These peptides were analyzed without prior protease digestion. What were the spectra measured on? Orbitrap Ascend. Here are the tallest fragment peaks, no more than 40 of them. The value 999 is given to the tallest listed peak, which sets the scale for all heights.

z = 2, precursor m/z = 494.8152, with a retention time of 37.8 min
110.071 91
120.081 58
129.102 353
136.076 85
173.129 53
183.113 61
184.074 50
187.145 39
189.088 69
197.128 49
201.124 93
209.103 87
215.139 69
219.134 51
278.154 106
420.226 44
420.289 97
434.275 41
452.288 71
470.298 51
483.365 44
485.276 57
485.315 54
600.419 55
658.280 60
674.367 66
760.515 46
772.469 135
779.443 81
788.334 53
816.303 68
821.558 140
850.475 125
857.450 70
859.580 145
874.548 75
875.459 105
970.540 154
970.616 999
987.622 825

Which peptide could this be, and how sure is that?
EVKLIKKM [0.99]

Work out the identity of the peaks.
  201.124 a2
  278.154 y2
  420.289 b7(2+)
  452.288 b4-H2O
  470.298 b4
  760.515 y6
  821.558 b7-H2O
  859.580 y7